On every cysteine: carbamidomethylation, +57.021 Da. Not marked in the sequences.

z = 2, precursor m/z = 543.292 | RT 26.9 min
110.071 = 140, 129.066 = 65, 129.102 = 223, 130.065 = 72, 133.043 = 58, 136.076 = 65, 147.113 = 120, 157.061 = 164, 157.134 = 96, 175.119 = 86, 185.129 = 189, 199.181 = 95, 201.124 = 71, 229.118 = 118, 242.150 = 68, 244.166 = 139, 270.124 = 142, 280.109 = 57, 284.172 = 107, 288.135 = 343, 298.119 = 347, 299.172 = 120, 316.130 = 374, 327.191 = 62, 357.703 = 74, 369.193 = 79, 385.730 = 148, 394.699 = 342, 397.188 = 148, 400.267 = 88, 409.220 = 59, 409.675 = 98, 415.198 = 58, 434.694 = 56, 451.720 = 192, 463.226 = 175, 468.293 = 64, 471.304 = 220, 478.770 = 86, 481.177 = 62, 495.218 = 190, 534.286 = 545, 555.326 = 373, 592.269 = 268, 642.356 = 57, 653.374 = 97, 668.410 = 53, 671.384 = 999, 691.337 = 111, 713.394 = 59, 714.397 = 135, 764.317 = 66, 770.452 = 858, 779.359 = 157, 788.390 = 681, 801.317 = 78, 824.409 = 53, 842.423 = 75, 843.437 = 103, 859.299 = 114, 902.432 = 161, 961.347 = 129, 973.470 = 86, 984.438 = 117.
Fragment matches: 129.102 is y1-H2O, 147.113 is y1, 201.124 is VE-CO internal, 229.118 is VE internal, 244.166 is y2, 288.135 is a2, 298.119 is b2-H2O, 316.130 is b2, 327.191 is y6-H2O 2+, 385.730 is y7 2+, 397.188 is b3-H2O, 400.267 is y3, 415.198 is b3, 471.304 is y4, 478.770 is y8 2+, 534.286 is parent-H2O 2+, 653.374 is y6-H2O, 671.384 is y6, 770.452 is y7, 824.409 is b7-H2O, 842.423 is b7
Best candidate: EWVEAARPK - 99%
Formula: C49H76N14O14; Monoisotopic mass: 1084.5665 Da; Intensity explained: 48%; Backbone bonds with an ion: 7 of 8; Precursor neutral mass: 1084.569 Da; Residues the ladder does not order: E4-A5

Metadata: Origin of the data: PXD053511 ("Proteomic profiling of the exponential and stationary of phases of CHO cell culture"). Taxonomy: Cricetulus griseus. The sample: strain: CHO-K1GS (non-antibody producing); material: cell pellet; medium: CD FortiCHO with 4 mM L-glutamine; treatment: cycloheximide before harvest; dose: 100 µg/ml for 5 min; time: 96 h (exponential phase). The sample was digested using trypsin. Spectra were recorded on Orbitrap Eclipse using HCD fragmentation.